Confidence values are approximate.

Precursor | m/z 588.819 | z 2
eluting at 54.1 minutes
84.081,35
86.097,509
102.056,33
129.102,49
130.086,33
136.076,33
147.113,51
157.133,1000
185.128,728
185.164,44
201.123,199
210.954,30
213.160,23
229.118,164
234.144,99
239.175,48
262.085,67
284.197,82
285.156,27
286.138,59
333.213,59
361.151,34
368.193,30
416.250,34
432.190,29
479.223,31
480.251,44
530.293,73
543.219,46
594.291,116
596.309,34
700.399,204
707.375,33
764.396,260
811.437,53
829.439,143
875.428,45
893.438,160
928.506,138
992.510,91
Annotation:
147.113	y(1)+ +K
234.144	y(2)+ +S
333.213	y(3)+ +V
480.251	y(4)+ +M(ox)
594.291	y(5)+ +N
707.375	y(6)+ +I
764.396	y(7)+ +G
893.438	y(8)+ +E
992.510	y(9)+ +V
185.128	b(2)+ +AL
284.197	b(3)+ +V
129.102	y(1)-H2O+
130.086	y(1)-NH3+
416.250	y(4)-CH4SO+
530.293	y(5)-CH4SO+
700.399	y(7)-CH4SO+
829.439	y(8)-CH4SO+
875.428	y(8)-H2O+
928.506	y(9)-CH4SO+
157.133	a(2)+
185.164	internal LV-CO
201.123	internal VE-CO
213.160	internal LV
229.118	internal VE
262.085	internal NM(ox)
285.156	internal GIN
286.138	internal VEG
361.151	internal NM(ox)V
432.190	internal GINM(ox)
84.081	immonium K-NH3
86.097	immonium L/I
102.056	immonium E
Rank 1: ALVEGINM(ox)VSK - firm, 99%
Modifications: oxidation on M8
Share of listed intensity explained: 94%
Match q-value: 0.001
Order not fixed by the main ion series: A1-L2

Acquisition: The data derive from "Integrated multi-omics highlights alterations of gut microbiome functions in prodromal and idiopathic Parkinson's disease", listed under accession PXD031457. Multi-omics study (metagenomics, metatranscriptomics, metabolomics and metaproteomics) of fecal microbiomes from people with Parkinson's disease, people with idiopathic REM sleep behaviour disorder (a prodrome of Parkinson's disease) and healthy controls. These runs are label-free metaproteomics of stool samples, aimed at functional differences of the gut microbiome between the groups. The sample: organism: human gut metagenome; material: feces; clinical group: idiopathic REM sleep behaviour disorder. Peptides were generated by digestion with trypsin. The instrument used was Q Exactive HF.